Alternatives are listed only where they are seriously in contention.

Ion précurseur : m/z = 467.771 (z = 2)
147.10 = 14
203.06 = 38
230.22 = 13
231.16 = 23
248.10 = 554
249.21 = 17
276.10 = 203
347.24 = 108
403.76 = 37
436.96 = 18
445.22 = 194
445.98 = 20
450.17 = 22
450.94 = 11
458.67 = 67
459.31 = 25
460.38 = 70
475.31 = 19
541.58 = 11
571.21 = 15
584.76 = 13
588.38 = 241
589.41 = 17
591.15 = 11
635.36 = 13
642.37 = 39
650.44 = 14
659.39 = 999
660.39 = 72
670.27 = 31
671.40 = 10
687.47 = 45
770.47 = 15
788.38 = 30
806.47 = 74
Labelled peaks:
| m/z | ion |
|---|---|
| 231.16 | y(2)-NH3 |
| 248.10 | y(2) or a(2) |
| 276.10 | b(2) |
| 347.24 | y(3) or b(3) |
| 403.76 | y(7)(2+) |
| 460.38 | y(4) |
| 588.38 | y(5) or b(5) |
| 642.37 | y(6)-NH3 |
| 659.39 | y(6) |
| 660.39 | y(6) iso1 |
| 670.27 | b(6)-NH3 |
| 671.40 | b(6)-NH3 iso1 |
| 687.47 | b(6) |
| 806.47 | y(7) |
Proposed sequence: [Carbamidomethyl]-AFAQLVTK - 70%
Precursor neutral mass: 933.527 Da

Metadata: The sample under study is from Staphylococcus aureus subsp. aureus str. Newman. Recorded for this sample: strain: Newman; material: cells; medium: chemically defined medium without methionine; treatment: methionine addition after methionine deprivation; dose: 10 mM methionine; time: 60 min after methionine addition; method: Orbitrap Elite, label-free. The enzyme used for digestion was trypsin. Acquired with CID fragmentation. Fragment tolerance: 0.5 m/z.